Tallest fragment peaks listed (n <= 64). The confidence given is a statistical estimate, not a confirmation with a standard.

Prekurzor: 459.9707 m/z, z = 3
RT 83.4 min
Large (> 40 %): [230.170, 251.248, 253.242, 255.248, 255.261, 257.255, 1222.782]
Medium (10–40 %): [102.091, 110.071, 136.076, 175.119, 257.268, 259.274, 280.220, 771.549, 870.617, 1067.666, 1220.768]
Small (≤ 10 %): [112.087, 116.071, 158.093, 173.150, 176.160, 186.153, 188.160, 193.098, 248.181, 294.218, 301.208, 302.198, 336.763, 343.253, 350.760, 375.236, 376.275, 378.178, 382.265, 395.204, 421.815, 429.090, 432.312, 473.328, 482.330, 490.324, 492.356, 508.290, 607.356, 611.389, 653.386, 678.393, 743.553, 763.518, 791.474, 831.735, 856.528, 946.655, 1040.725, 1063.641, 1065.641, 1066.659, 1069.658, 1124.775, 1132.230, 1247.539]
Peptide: [+229.1629]-K[+229.1629]IAVIGYR 99%
PTMs: a TMT 6/10/11-plex tag on the N-terminus and a TMT 6/10/11-plex tag on K1 | Theoretical neutral mass: 1376.8910 Da | Error: -0.5 ppm | Cleavages seen: 7 of 7 | Protein: GTP-binding protein Rheb (A0A3Q2DLH3) | Location: 8-15 | Precursor neutral mass: 1376.890 Da | Stretches of unproven order: none
Peak annotations: 230.170 = intact tag, 771.549 = b3, 136.076 = Y immonium, 870.617 = b4, 175.119 = y1, 743.553 = a3, 294.218 = b1^2+, 678.393 = y6, 1040.725 = b6, 350.760 = b2^2+, 158.093 = y1-NH3, 607.356 = y5, 378.178 = y3-NH3, 112.087 = R-NH3 immonium, 791.474 = y7, 508.290 = y4, 395.204 = y3, 492.356 = b5^2+

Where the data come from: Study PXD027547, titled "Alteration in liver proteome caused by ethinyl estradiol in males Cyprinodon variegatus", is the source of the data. Derived from Cyprinodon variegatus. The sample: run type: fraction series; material: liver; sex: male; TMT mix: 5 ethinyl estradiol 100 ng/L pools and 5 solvent control (DMSO) pools; time: 7 days exposure. The digestion used trypsin. Instrument | LTQ Orbitrap Elite.